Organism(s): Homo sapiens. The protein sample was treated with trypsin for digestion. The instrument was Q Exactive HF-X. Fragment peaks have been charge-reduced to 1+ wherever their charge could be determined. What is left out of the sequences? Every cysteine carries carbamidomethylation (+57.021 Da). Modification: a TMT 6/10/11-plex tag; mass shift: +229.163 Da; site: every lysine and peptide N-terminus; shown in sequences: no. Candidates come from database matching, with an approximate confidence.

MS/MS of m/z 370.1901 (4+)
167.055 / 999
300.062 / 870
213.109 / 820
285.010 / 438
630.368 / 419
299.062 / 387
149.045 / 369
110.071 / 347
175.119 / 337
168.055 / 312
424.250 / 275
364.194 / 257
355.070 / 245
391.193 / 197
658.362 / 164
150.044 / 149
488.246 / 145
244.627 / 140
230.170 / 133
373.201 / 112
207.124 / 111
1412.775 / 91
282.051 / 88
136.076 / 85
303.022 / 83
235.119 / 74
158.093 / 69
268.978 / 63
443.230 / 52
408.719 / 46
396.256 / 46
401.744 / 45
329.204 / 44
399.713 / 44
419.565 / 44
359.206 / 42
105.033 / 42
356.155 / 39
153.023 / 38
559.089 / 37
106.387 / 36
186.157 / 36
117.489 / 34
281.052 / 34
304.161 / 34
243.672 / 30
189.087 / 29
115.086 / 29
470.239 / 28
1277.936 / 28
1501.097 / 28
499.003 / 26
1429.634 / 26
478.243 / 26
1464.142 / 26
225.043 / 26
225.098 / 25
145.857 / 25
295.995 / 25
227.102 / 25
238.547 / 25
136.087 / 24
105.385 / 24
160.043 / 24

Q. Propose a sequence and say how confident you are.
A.
1. GHPHSASSPSER: 99%

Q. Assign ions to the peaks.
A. 630.368 = a4, 110.071 = immonium H, 175.119 = y1, 424.250 = b2, 364.194 = b5-H2O++, 391.193 = y3, 658.362 = b4, 488.246 = y4, 244.627 = y4++, 230.170 = whole tag, 373.201 = b5++, 158.093 = y1-NH3, 443.230 = b7-H2O++, 408.719 = b6++, 396.256 = a2, 399.713 = b6-H2O++, 304.161 = y2, 470.239 = y4-H2O

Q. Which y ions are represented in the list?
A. y1, y2, y3 and y4.

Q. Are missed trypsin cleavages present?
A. Zero.

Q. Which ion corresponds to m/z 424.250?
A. You are looking at b2 at m/z 424.250, which corresponds to the first 2 residues (GH), charge 1+.

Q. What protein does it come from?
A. Condensin complex subunit 2 (NCAPH, Q15003), residues 21 to 32.